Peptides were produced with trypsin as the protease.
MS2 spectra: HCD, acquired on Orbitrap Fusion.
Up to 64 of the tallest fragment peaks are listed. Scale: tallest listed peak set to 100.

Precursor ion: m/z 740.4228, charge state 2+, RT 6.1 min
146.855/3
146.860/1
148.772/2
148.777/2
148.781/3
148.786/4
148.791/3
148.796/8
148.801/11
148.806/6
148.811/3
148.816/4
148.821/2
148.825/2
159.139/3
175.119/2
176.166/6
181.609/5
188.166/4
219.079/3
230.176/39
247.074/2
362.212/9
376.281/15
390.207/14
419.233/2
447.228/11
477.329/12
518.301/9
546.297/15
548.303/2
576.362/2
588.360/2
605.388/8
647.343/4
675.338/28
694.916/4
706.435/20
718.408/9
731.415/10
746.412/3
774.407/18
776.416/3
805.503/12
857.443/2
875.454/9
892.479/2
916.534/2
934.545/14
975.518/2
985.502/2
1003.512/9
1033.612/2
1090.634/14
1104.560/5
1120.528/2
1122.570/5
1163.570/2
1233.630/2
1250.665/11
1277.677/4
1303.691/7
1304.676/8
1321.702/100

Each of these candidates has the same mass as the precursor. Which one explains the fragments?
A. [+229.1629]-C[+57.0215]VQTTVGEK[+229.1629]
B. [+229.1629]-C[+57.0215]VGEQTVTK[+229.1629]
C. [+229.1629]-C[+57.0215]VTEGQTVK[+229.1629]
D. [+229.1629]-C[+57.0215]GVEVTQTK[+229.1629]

Pick D, [+229.1629]-C[+57.0215]GVEVTQTK[+229.1629].

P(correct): 0.99
Peak labels:
376.281,y1
477.329,y2
605.388,y3
706.435,y4
805.503,y5
934.545,y6
1033.612,y7
1090.634,y8
390.207,b1
447.228,b2
546.297,b3
675.338,b4
774.407,b5
875.454,b6
1003.512,b7
1104.560,b8
588.360,y3-NH3
916.534,y6-H2O
857.443,b6-H2O
985.502,b7-H2O
362.212,a1
419.233,a2
518.301,a3
647.343,a4
746.412,a5
975.518,a7
731.415,p-H2O++